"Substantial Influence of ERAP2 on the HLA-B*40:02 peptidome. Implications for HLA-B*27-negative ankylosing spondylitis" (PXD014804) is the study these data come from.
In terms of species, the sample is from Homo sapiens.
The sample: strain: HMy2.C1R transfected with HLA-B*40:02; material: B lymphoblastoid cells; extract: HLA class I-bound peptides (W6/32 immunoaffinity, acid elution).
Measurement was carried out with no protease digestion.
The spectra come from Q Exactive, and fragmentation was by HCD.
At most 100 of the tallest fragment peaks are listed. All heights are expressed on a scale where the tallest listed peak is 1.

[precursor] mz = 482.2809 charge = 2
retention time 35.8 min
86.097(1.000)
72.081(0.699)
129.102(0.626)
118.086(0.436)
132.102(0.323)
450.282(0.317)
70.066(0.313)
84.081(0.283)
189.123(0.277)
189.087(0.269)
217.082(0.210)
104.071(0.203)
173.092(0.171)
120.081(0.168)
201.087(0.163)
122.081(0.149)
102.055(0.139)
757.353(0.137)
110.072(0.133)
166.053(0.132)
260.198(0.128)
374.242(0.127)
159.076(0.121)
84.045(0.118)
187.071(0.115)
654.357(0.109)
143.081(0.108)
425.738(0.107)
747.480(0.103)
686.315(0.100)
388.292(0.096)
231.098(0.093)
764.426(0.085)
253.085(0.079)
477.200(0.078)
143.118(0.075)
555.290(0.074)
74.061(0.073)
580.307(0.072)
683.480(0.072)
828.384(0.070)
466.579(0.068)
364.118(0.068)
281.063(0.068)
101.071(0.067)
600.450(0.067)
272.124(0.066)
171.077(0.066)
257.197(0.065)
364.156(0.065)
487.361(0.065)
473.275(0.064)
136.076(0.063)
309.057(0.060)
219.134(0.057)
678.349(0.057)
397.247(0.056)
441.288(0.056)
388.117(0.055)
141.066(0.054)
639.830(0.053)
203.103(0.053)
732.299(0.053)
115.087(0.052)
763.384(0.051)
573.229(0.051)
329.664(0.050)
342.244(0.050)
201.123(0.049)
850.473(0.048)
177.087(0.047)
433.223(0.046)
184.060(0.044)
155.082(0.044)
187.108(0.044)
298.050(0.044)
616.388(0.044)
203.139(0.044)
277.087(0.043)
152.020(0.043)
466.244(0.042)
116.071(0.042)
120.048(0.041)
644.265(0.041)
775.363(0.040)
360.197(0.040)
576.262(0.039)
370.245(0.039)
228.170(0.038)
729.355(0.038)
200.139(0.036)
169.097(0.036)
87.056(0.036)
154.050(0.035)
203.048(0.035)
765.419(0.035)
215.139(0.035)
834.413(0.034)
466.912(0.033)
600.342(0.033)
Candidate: SEM(ox)LVKKL
ID confidence: 99%
Mods: oxidation on M3 | Formula: C42H78N10O13S | Precursor error: +0.2 ppm | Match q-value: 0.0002 | Precursor neutral mass: 962.547 Da | Residues whose order the peaks leave open: S1-E2
Peaks accounted for: 86.097 (L/I immonium), 72.081 (V immonium), 132.102 (y1+), 450.282 (precursor-CH4SO++), 84.081 (K-NH3 immonium), 189.087 (a2+), 217.082 (b2+), 102.055 (E immonium), 260.198 (y2+), 374.242 (y6++), 84.045 (E-H2O immonium), 747.480 (y6+), 388.292 (y3+), 477.200 (b4+), 683.480 (y6-CH4SO+), 364.118 (b3+), 600.450 (y5+), 487.361 (y4+), 473.275 (precursor-H2O++), 342.244 (y6-CH4SO++), 360.197 (int M(ox)LV), 576.262 (b5+)